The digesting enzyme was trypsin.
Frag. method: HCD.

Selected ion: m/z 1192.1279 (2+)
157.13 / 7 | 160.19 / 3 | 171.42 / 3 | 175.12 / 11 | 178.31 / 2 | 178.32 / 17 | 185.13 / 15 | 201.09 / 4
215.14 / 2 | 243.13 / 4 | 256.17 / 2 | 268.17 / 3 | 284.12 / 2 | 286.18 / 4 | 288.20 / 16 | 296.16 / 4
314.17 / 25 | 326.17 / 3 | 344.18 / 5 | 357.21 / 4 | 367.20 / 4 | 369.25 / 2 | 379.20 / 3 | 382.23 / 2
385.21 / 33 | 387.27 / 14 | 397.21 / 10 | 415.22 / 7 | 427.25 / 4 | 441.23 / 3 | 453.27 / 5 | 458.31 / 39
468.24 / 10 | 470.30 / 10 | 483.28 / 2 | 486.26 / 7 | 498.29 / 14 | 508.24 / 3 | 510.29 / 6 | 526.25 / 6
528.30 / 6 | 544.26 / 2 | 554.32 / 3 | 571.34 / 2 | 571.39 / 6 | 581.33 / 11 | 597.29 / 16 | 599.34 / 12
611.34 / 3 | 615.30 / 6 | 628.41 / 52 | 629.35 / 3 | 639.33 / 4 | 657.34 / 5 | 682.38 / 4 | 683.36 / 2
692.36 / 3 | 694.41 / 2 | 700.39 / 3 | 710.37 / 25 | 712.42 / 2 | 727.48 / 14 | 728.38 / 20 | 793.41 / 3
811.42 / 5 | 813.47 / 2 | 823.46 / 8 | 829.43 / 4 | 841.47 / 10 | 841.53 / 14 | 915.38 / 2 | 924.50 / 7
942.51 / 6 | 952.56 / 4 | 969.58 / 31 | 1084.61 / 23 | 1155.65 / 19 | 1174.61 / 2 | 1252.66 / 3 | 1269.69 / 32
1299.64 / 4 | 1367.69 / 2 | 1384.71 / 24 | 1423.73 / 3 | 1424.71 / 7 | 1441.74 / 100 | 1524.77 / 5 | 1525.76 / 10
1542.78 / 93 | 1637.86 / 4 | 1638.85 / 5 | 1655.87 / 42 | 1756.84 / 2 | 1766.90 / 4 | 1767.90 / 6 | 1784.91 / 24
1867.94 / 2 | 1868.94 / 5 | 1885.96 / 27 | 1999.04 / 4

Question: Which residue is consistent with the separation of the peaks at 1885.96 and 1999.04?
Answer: Gap 113.08: leucine or isoleucine (L/I), residue mass 113.08.

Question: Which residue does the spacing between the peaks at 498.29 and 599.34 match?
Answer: Observed difference: 101.05. Matching residue: threonine (T). Residue mass: 101.05.

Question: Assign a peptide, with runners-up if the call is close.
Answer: ALEALTELTGDNADQNVGIAVLR (confidence 99%)

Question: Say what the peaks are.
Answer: 175.12 = y1 | 288.20 = y2 | 387.27 = y3 | 458.31 = y4 | 571.39 = y5 | 628.41 = y6 | 727.48 = y7 | 841.53 = y8 | 969.58 = y9 | 1084.61 = y10 | 1155.65 = y11 | 1269.69 = y12 | 1384.71 = y13 | 1441.74 = y14 | 1542.78 = y15 | 1655.87 = y16 | 1784.91 = y17 | 1885.96 = y18 | 1999.04 = y19 | 185.13 = b2 | 314.17 = b3 | 385.21 = b4 | 498.29 = b5 | 599.34 = b6 | 728.38 = b7 | 841.47 = b8 | 942.51 = b9 | 1299.64 = b13 | 952.56 = y9-NH3 | 1252.66 = y12-NH3 | 1367.69 = y13-NH3 | 1423.73 = y14-H2O | 1424.71 = y14-NH3 | 1524.77 = y15-H2O | 1525.76 = y15-NH3 | 1637.86 = y16-H2O | 1638.85 = y16-NH3 | 1766.90 = y17-H2O | 1767.90 = y17-NH3 | 1867.94 = y18-H2O | 1868.94 = y18-NH3 | 296.16 = b3-H2O | 367.20 = b4-H2O | 581.33 = b6-H2O | 710.37 = b7-H2O | 823.46 = b8-H2O | 924.50 = b9-H2O | 157.13 = a2 | 286.18 = a3 | 357.21 = a4 | 470.30 = a5 | 571.34 = a6 | 700.39 = a7 | 813.47 = a8 | 201.09 = internal-EA | 215.14 = internal-LT | 243.13 = internal-LE | 326.17 = internal-LTE-H2O | 344.18 = internal-LTE | 415.22 = internal-EALT | 427.25 = internal-LEAL

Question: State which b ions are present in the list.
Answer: b2, b3, b4, b5, b6, b7, b8, b9 and b13.

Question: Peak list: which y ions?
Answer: y1, y2, y3, y4, y5, y6, y7, y8, y9, y10, y11, y12, y13, y14, y15, y16, y17, y18 and y19.

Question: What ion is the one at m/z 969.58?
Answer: The ion observed at m/z 969.58 is y9. It represents the last 9 residues (QNVGIAVLR), charge 1+.